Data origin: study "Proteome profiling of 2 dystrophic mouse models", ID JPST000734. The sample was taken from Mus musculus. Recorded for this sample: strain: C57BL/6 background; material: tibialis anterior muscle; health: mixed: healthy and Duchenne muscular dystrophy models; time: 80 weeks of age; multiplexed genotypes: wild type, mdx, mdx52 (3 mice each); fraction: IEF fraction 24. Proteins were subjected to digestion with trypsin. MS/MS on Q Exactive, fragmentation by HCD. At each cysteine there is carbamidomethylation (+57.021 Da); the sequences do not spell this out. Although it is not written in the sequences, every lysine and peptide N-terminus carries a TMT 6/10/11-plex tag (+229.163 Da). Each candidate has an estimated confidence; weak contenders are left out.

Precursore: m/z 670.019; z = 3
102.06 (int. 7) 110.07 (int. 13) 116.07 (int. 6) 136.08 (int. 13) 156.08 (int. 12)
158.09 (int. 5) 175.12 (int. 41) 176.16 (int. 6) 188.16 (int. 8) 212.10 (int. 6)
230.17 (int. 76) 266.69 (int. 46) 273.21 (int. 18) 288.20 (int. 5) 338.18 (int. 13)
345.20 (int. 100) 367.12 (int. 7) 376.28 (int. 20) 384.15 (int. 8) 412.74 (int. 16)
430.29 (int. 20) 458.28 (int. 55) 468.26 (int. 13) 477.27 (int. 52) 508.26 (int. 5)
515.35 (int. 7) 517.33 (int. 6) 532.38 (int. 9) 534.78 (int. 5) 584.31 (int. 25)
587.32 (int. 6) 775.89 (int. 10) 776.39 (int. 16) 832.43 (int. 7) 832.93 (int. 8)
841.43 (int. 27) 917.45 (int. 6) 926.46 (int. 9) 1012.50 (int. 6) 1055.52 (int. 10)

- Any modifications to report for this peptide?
  The answer is no.

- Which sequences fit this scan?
  DLPNGDVDEYEKR
ID confidence: 0.99

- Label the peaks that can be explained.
  102.06 -> immonium E, 136.08 -> immonium Y, 158.09 -> y1-NH3+, 175.12 -> y1+, 212.10 -> internal PN, 230.17 -> whole tag, 266.69 -> y2++, 345.20 -> b1+, 384.15 -> internal PNGD, 412.74 -> y4++, 430.29 -> a2+, 458.28 -> b2+, 468.26 -> y5-H2O++, 477.27 -> y5++, 515.35 -> y2-NH3+, 532.38 -> y2+, 534.78 -> y6++, 584.31 -> y7++, 775.89 -> y11++, 776.39 -> y11++ 13C, 832.43 -> y12++, 832.93 -> y12++ 13C, 841.43 -> b6+, 1055.52 -> b8+

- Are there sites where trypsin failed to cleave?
  1 missed, following K12.